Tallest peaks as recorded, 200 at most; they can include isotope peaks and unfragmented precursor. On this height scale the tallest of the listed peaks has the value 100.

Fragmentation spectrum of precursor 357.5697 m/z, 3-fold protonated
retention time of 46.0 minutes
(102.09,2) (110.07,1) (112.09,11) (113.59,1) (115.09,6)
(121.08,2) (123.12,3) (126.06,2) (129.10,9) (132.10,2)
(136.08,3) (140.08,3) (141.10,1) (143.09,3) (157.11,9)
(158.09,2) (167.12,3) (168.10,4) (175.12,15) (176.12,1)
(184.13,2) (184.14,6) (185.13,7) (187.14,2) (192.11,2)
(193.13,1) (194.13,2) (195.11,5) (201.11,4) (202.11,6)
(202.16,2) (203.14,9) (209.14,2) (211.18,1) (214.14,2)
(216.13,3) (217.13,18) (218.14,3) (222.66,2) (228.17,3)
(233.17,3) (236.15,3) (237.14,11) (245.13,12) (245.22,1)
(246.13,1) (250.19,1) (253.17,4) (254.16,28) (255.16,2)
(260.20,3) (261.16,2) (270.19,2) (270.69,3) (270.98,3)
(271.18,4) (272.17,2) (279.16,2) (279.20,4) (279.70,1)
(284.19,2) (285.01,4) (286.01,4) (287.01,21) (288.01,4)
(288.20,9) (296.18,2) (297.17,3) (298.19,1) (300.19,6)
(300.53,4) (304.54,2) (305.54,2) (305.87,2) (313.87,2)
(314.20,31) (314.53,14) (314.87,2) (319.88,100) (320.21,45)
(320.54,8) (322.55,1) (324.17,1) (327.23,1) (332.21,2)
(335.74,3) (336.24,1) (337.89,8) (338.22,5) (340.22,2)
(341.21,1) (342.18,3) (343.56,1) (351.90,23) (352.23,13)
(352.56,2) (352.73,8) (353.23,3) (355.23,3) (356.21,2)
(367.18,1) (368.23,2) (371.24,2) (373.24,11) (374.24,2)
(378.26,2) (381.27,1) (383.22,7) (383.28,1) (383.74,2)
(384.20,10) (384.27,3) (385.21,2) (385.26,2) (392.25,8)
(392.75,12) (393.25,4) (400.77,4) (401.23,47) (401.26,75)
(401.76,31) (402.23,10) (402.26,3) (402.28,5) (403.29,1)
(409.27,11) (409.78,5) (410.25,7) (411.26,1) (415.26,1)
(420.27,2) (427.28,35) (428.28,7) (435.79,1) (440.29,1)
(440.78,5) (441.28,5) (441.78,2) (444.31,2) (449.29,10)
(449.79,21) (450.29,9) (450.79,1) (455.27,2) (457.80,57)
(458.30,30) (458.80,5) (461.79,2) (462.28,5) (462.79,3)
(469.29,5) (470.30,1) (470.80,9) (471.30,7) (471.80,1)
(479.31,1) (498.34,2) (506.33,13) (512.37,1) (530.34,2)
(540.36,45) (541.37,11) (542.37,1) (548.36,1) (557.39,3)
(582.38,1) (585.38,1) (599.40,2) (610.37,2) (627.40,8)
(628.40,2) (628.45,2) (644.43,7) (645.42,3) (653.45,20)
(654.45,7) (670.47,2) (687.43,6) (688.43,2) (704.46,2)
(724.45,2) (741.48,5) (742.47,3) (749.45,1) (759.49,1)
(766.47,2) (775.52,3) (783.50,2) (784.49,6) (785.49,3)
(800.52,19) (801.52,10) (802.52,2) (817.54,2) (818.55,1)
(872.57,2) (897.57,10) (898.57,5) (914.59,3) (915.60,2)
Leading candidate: RPFLLRRL
Chance of being right: 0.55
Not ruled out: RPFLLRRI [0.40]
Mass alone cannot separate the I and L versions.
Peak assignments for the first candidate: y7^2 at 457.80; b3 at 401.23; y4-NH3 at 540.36; y3-NH3 at 427.28; b5^2 at 314.20; y7^2 13C at 458.30; b2 at 254.16; precursor-NH3^3 at 351.90; y5-NH3 at 653.45; y6-NH3 at 800.52; int. PF-CO at 217.13; precursor-NH3^3 13C at 352.23; int. PF at 245.13; y4-NH3 13C at 541.37; b2-NH3 at 237.14; y6^2 at 409.27; immonium R-NH3 at 112.09; a3 at 373.24; y7-NH3^2 at 449.29; b3 13C at 402.23; y7-NH3 at 897.57; y6-NH3 13C at 801.52; b3-NH3 at 384.20; y2 at 288.20; b6^2 at 392.25; b5 at 627.40; y3-NH3 13C at 428.28; b3-H2O at 383.22; int. PFLL at 471.30; y5-NH3 13C at 654.45; y7^2 13C2 at 458.80; y7-NH3 13C at 898.57; y6^2 13C at 409.78; y2-NH3 at 271.18; y4^2 at 279.20; y4 at 557.39; y5^2 at 335.74; int. PF-CO 13C at 218.14; y7 at 914.59; int. FL-CO at 233.17; y4-NH3^2 at 270.69; b2-H2O at 236.15; y3 at 444.31; y6 at 817.54; b2 13C at 255.16; b6 at 783.50; y1 at 132.10; y7^3 at 305.54; precursor-NH3^3 13C2 at 352.56; y3^2 at 222.66; b6-NH3^2 at 383.74; y6-NH3 13C2 at 802.52; b6-NH3 at 766.47; a3 13C at 374.24; y7^3 13C at 305.87; b5-NH3 at 610.37; a5 at 599.40; b3-NH3 13C at 385.21; y7 13C at 915.60; b7-NH3^2 at 461.79; int. FL at 261.16; b3-H2O^2 at 192.11; int. FLLR at 530.34; y5 at 670.47; y3-NH3^2 at 214.14; y2-H2O at 270.19; y5^2 13C at 336.24; int. PF 13C at 246.13; y6 13C at 818.55; y4^2 13C at 279.70; int. LLR at 383.28; y5-NH3^2 at 327.23; y4-NH3 13C2 at 542.37

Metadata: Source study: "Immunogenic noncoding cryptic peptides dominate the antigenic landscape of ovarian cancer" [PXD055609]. Origin (species): Homo sapiens. The sample: clinical group: metastatic ovarian cancer; extract: HLA class I immunopeptidome. Digestion protocol: none (no protease). The instrument was Orbitrap Eclipse, and the fragmentation method was HCD.